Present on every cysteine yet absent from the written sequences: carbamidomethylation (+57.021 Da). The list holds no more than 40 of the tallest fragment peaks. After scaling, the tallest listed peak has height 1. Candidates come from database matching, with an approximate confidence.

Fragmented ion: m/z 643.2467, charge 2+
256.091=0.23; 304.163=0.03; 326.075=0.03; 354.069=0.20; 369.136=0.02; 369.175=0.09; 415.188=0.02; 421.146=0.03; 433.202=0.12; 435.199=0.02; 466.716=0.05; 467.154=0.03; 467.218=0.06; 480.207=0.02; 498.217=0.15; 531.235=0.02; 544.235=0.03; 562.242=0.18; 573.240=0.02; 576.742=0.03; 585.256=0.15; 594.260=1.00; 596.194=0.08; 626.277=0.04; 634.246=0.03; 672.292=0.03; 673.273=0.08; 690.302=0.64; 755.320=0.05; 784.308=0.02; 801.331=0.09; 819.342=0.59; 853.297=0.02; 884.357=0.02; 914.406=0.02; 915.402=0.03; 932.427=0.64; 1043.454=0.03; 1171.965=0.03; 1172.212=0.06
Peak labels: 256.091 b(3)-H3PO4, 304.163 y(2), 326.075 a(3), 354.069 b(3), 369.175 b(4)-H3PO4, 415.188 y(3)-H2O, 433.202 y(3), 466.716 y(7)++, 467.154 b(4), 467.218 y(7)++ M+1, 498.217 b(5)-H3PO4, 531.235 y(8)++, 544.235 y(4)-H2O, 562.242 y(4), 594.260 prec-H3PO4++, 596.194 b(5), 626.277 b(6)-H3PO4, 634.246 prec-H2O++, 672.292 y(5)-H2O, 673.273 y(5)-NH3, 690.302 y(5), 755.320 b(7)-H3PO4, 801.331 y(6)-H2O, 819.342 y(6), 853.297 b(7), 884.357 b(8)-H3PO4, 914.406 y(7)-H2O, 915.402 y(7)-NH3, 932.427 y(7), 1043.454 y(8)-H2O
Best match: S[Phospho]GELEQEEER (prob. 0.99)
Molecular formula: C47H77N14O26P
Explained intensity: 92%
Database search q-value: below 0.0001
From protein: Chromogranin-A (CHGA, P10645)
Taxon: Homo sapiens

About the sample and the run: Sample organism: Homo sapiens. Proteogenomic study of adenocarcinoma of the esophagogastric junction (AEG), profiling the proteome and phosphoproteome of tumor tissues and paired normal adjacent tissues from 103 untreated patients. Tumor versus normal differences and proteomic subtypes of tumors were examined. For digestion, trypsin was used. Source instrument: autoflex.